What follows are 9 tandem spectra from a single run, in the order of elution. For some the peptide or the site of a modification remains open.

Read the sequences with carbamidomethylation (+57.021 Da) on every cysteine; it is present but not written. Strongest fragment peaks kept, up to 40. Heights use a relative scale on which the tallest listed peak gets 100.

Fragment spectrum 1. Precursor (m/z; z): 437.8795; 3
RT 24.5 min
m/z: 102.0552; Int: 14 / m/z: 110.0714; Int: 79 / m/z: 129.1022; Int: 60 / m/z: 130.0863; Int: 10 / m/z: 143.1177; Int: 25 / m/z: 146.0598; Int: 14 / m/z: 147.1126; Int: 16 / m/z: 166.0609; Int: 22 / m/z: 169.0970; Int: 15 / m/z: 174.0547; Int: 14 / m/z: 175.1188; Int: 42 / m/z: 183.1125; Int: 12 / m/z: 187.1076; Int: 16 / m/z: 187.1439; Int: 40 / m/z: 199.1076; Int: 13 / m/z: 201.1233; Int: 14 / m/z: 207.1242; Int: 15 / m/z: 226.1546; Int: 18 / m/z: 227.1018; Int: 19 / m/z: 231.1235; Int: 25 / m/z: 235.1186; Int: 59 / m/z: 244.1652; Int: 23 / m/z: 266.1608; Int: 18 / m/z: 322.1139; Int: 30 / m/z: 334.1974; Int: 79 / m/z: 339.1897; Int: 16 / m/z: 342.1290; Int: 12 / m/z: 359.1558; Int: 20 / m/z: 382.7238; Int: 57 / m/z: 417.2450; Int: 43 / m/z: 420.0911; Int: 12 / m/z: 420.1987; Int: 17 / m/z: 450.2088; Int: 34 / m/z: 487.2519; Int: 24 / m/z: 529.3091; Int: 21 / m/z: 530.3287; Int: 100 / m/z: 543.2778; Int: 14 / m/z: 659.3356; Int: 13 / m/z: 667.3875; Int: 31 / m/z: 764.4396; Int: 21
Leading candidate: no confident match

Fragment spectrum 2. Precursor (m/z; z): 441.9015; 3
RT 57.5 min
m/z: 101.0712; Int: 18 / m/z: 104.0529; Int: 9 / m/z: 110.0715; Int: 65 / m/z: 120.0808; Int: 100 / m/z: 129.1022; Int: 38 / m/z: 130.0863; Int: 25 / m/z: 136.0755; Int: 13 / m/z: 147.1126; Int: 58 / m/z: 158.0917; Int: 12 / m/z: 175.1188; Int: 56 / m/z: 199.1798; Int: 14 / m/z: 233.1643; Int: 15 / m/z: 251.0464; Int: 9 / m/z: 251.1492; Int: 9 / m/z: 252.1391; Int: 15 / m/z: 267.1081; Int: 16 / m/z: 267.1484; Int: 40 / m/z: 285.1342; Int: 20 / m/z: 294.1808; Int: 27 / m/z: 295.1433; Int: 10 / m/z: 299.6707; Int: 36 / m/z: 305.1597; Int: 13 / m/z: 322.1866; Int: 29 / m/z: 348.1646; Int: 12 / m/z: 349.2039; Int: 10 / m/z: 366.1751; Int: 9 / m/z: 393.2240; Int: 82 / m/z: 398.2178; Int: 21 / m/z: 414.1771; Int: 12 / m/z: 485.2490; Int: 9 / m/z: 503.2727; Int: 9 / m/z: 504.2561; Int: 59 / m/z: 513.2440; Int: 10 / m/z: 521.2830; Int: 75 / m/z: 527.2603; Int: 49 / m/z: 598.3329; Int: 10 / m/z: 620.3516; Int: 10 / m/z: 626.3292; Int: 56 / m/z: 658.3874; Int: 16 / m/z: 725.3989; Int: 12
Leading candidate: no confident match

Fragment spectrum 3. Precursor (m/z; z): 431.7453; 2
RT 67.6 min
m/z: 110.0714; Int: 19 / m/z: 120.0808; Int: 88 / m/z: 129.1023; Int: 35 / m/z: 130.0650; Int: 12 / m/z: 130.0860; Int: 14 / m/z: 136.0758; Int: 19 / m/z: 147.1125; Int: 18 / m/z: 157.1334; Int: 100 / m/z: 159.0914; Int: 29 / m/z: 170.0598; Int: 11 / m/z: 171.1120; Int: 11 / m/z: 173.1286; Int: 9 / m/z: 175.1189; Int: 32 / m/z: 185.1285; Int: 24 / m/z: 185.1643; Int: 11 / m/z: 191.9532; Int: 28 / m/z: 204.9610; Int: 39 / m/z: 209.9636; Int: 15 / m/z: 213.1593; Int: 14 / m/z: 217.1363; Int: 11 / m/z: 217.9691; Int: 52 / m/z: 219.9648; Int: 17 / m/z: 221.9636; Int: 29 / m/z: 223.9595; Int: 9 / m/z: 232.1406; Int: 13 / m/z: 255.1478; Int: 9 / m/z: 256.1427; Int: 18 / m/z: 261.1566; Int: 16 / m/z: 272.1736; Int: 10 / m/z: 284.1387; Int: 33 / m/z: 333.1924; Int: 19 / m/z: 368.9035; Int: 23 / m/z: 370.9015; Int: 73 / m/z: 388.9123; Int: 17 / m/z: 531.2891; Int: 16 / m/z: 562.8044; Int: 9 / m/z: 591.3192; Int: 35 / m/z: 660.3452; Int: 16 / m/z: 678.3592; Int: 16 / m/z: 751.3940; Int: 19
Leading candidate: ALFTPWK
Est. probability: 0.50
Ion assignments: 147.1125 y1+ +K, 333.1924 y2+ +W, 531.2891 y4+ +TP, 678.3592 y5+ +F, 185.1285 b2+ +AL, 129.1023 y1-H2O+, 130.0860 y1-NH3+, 660.3452 y5-H2O+, 157.1334 a2+, 120.0808 Imm-F, 159.0914 Imm-W

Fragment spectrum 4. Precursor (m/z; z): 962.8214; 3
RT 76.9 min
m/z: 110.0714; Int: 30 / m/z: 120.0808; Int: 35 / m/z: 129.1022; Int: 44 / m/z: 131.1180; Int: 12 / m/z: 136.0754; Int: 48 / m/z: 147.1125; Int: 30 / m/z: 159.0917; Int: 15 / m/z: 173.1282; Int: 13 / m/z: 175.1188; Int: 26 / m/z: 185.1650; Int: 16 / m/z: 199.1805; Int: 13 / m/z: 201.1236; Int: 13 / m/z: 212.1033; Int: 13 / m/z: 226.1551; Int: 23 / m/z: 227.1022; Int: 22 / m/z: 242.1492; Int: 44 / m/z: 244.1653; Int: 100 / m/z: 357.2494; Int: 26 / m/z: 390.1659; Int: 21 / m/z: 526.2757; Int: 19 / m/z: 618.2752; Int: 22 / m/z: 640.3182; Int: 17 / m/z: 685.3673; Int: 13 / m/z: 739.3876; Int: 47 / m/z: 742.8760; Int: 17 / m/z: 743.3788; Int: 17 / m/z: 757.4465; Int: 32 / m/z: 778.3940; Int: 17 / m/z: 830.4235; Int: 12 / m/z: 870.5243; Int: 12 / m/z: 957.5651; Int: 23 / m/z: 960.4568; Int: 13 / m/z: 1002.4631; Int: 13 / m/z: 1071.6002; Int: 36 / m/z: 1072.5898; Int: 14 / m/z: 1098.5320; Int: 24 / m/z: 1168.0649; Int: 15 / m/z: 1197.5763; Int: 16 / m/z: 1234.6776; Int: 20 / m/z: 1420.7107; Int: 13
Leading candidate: no peptide assigned

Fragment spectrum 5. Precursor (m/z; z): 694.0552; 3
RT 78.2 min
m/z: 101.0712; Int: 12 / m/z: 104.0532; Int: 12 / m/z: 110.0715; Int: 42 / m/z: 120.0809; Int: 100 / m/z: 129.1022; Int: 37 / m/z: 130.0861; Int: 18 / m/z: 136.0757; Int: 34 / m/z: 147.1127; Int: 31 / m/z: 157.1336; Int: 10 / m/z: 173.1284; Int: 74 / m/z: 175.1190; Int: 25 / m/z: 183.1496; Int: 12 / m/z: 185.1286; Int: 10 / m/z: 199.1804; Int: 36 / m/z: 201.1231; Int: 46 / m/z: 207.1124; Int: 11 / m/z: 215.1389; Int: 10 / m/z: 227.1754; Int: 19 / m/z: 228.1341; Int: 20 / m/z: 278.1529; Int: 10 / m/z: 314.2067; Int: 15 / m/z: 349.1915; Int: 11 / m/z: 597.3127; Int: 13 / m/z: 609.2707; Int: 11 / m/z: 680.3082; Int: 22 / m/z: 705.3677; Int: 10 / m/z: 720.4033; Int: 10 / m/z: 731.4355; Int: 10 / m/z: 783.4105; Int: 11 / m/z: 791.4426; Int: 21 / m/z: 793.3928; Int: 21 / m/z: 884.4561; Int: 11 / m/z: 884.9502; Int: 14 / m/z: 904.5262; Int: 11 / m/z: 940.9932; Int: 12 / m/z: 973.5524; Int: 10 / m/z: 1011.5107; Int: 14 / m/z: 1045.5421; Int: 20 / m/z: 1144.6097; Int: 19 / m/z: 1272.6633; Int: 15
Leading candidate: none found

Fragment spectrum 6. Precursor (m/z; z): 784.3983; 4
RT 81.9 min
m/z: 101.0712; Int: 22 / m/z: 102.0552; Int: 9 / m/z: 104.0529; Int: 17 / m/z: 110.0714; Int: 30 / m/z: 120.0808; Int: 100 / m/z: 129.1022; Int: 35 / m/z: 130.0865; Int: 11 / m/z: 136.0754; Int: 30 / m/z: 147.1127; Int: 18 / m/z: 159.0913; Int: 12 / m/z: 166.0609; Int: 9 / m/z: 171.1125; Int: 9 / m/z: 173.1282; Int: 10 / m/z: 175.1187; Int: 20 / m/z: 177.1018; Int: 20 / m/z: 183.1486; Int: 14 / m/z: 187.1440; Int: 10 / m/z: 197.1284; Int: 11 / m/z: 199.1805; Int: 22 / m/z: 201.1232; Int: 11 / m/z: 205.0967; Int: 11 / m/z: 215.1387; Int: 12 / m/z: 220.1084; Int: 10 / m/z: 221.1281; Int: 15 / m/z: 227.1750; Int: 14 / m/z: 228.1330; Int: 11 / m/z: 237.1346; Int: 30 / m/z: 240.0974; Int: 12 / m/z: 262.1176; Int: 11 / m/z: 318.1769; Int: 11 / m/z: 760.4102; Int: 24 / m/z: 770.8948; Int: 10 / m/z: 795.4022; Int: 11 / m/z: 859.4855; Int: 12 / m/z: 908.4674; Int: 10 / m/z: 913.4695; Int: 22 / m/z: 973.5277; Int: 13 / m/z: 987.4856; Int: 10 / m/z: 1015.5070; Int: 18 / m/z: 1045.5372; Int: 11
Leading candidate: no confident match

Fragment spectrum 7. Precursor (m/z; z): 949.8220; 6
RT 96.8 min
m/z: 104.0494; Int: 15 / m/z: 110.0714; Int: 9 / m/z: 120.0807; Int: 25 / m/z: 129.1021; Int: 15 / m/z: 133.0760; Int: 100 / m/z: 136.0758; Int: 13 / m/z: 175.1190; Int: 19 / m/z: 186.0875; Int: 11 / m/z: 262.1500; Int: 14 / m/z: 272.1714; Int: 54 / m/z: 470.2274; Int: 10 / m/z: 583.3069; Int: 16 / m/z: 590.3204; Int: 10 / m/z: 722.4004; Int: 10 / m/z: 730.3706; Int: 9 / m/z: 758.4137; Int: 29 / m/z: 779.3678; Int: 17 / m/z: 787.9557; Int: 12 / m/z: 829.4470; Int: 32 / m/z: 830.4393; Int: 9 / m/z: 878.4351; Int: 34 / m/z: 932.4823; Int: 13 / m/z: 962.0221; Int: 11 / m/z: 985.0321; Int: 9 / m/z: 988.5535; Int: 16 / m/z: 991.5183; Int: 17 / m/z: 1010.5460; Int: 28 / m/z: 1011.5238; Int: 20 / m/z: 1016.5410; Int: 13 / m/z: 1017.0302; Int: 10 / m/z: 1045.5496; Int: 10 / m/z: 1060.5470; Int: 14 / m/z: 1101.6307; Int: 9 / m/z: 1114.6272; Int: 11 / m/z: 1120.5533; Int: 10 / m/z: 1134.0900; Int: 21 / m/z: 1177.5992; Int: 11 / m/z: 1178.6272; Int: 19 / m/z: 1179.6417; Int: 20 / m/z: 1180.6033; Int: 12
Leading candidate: no peptide assigned

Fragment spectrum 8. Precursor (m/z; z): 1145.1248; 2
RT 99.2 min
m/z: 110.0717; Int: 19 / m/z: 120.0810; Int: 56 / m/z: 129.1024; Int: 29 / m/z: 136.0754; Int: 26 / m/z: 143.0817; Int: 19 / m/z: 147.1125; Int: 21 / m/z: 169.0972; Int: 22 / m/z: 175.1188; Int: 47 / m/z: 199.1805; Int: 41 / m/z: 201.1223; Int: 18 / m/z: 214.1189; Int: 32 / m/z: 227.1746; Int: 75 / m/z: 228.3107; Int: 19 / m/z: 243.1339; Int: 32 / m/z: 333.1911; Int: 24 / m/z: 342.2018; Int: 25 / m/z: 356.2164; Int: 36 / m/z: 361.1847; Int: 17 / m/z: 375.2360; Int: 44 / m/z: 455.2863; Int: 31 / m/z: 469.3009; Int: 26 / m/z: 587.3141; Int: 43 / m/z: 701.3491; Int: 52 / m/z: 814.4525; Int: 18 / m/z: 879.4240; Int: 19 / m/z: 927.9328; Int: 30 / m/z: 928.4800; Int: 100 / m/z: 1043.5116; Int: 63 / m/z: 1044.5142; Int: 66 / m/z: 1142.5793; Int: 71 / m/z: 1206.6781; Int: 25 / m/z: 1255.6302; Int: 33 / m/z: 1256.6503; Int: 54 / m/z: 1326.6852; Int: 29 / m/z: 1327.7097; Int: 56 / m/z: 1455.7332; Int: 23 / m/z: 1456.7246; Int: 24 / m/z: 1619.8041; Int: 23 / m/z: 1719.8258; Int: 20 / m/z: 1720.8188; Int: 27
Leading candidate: no peptide assigned

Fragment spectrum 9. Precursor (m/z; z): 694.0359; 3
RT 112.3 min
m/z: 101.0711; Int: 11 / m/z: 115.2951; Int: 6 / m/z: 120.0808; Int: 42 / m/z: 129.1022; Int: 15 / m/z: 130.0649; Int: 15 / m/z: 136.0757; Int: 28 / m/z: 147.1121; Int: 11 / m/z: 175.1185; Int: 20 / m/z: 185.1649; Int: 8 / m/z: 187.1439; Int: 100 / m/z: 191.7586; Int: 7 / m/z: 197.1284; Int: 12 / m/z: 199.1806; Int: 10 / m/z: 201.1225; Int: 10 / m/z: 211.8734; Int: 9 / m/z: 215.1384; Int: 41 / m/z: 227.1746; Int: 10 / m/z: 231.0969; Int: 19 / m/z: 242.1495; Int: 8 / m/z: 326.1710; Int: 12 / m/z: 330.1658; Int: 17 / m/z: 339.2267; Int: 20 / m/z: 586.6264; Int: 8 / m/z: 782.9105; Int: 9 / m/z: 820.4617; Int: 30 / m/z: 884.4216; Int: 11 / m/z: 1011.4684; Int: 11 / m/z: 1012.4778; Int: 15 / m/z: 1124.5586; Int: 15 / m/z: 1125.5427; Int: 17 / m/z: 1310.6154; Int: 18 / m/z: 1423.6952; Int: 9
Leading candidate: TIITEVLGELQFNFYHR
Est. probability: 0.90
Calculated monoisotopic mass: 2079.0789 Da
Ion assignments: 175.1185 y1+ +R, 1011.4684 y7+, 1124.5586 y8+ +L, 1310.6154 y10+ +GE, 1423.6952 y11+ +L, 215.1384 b2+ +TI, 197.1284 b2-H2O+, 187.1439 a2+, 199.1806 II-CO internal, 227.1746 II internal, 231.0969 TE internal, 242.1495 LQ internal, 330.1658 TEV internal, 101.0711 Imm-Q, 120.0808 Imm-F, 136.0757 Imm-Y

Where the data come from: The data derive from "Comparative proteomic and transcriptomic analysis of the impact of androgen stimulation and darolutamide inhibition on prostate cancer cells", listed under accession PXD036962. Derived from Homo sapiens. Sample conditions: strain: VCaP; material: prostate cancer cell line. Peptides were generated by digestion with trypsin. Instrument = Q Exactive Plus; fragmentation = HCD.